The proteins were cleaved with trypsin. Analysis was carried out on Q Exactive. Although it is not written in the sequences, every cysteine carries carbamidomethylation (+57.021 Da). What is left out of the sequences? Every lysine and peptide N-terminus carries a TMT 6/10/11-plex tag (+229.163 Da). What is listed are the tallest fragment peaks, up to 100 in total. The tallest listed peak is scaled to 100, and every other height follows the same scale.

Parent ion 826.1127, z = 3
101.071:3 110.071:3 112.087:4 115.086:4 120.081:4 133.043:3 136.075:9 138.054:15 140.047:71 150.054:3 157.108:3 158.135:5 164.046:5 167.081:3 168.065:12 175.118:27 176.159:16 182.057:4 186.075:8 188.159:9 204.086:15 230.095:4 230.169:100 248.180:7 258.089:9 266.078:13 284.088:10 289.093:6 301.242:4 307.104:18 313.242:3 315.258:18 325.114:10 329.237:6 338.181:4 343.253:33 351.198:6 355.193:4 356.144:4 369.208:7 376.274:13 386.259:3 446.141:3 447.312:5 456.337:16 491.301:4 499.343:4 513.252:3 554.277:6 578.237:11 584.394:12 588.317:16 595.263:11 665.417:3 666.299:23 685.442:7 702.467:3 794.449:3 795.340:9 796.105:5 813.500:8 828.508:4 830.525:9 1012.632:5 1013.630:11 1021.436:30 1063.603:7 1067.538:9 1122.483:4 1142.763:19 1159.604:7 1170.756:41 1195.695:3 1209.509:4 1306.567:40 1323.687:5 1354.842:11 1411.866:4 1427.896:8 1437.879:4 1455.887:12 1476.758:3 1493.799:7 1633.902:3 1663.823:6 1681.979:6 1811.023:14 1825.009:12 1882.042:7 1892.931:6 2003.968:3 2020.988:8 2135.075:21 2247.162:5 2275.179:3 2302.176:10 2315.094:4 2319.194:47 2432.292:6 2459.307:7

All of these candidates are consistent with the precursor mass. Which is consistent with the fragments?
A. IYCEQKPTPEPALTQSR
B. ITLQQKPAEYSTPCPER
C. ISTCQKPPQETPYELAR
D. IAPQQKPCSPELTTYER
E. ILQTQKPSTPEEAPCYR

The answer is E, ILQTQKPSTPEEAPCYR.

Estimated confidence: 0.99
Labelled peaks:
| m/z | ion |
|---|---|
| 175.118 | y1 |
| 338.181 | y2 |
| 595.263 | y4 |
| 666.299 | y5 |
| 795.340 | y6 |
| 1021.436 | y8 |
| 1122.483 | y9 |
| 1209.509 | y10 |
| 1306.567 | y11 |
| 1663.823 | y12 |
| 1892.931 | y14 |
| 2020.988 | y15 |
| 1067.538 | y16^2 |
| 343.253 | b1 |
| 456.337 | b2 |
| 584.394 | b3 |
| 685.442 | b4 |
| 813.500 | b5 |
| 1170.756 | b6 |
| 1354.842 | b8 |
| 1455.887 | b9 |
| 1681.979 | b11 |
| 1811.023 | b12 |
| 157.108 | y1-18 |
| 578.237 | y4-17 |
| 2003.968 | y15-17 |
| 1437.879 | b9-18 |
| 315.258 | a1 |
| 1142.763 | a6 |
| 1427.896 | a9 |
| 356.144 | internal PEE |
| 101.071 | Q immonium |
| 112.087 | R-17 immonium |
| 133.043 | C(cam) immonium |
| 136.075 | Y immonium |
| 230.169 | tag ion |